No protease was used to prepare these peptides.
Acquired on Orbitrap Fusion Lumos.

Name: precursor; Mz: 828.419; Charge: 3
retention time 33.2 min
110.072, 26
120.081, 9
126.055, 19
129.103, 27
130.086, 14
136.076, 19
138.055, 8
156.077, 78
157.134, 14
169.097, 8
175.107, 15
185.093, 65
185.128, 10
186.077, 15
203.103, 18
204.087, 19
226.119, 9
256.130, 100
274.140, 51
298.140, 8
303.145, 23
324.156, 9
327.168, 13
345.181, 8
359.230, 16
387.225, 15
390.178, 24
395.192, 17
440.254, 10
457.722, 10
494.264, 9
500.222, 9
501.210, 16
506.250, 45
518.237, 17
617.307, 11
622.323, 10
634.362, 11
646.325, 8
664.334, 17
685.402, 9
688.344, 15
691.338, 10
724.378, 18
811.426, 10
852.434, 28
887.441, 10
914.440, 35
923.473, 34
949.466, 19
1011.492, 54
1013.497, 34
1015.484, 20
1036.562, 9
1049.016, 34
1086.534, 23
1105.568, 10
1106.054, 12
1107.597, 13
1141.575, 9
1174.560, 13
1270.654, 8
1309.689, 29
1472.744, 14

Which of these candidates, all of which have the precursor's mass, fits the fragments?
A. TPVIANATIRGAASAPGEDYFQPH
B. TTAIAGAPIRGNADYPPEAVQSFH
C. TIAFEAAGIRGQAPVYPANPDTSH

Candidate B.

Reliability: near certain
Identified fragments: 110.072 [imm H], 120.081 [imm F], 136.076 [imm Y], 156.077 [y_1], 157.134 [int(AI-28)], 169.097 [int(AP)], 175.107 [a_2], 185.093 [b_2-18], 185.128 [int(AI)], 203.103 [b_2], 226.119 [int(GAP)], 256.130 [b_3-18], 274.140 [b_3], 298.140 [int(PEA)], 303.145 [y_2], 324.156 [int(PPE)], 359.230 [a_4], 387.225 [b_4], 390.178 [y_3], 395.192 [int(PPEA)], 440.254 [b_5-18], 457.722 [y_8^2+], 494.264 [int(PPEAV)], 500.222 [y_4-18], 501.210 [y_4-17], 506.250 [y_9^2+], 518.237 [y_4], 617.307 [y_5], 622.323 [int(PPEAVQ)], 688.344 [y_6], 914.440 [y_8], 949.466 [y_17^2+], 1011.492 [y_9], 1013.497 [y_19^2+], 1049.016 [y_20^2+], 1174.560 [y_10], 1309.689 [b_14], 1472.744 [b_15]